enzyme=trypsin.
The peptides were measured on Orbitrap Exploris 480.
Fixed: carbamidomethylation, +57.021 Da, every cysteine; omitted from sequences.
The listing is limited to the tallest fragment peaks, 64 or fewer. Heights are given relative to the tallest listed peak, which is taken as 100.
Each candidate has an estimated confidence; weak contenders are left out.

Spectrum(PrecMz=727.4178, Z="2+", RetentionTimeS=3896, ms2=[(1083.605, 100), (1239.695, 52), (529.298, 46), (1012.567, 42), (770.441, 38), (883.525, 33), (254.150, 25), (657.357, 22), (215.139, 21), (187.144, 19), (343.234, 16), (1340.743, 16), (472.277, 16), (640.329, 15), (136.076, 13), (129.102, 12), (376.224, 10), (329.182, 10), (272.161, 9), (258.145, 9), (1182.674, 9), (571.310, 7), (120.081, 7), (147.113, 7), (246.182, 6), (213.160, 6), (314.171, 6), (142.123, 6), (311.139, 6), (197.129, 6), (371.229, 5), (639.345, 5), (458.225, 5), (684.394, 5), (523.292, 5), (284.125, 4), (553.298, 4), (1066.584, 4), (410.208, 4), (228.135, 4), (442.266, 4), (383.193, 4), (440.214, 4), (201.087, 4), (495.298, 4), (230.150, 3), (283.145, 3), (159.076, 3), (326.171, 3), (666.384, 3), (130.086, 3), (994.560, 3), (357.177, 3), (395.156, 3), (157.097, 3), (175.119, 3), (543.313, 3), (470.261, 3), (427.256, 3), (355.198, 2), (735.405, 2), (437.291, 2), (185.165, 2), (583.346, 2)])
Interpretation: ITGVAELLQGPEVK
Confidence: very high, 99%
Mass error: +1.5 ppm
Share of listed intensity explained: 87%
Observed mass: 1452.821 Da
Order taken from the database: P11-E12
What each peak is: y1 = 147.113 | y2 = 246.182 | y4 = 472.277 | y5 = 529.298 | y6 = 657.357 | y7 = 770.441 | y8 = 883.525 | y9 = 1012.567 | y10 = 1083.605 | y11 = 1182.674 | y12 = 1239.695 | y13 = 1340.743 | b2 = 215.139 | b3 = 272.161 | b4 = 371.229 | b5 = 442.266 | b6 = 571.310 | b7 = 684.394 | y1-H2O = 129.102 | y1-NH3 = 130.086 | y6-H2O = 639.345 | y6-NH3 = 640.329 | y9-H2O = 994.560 | y10-NH3 = 1066.584 | b2-H2O = 197.129 | b3-H2O = 254.150 | b6-H2O = 553.298 | b7-H2O = 666.384 | a2 = 187.144 | a4 = 343.234 | a6 = 543.313 | int GV = 157.097 | int TG = 159.076 | int AE = 201.087 | int GVA = 228.135 | int TGV = 258.145 | int GPE = 284.125 | int AEL = 314.171 | int PEV = 326.171 | int TGVA = 329.182 | int GVAE = 357.177 | int GPEV = 383.193 | int AELL = 427.256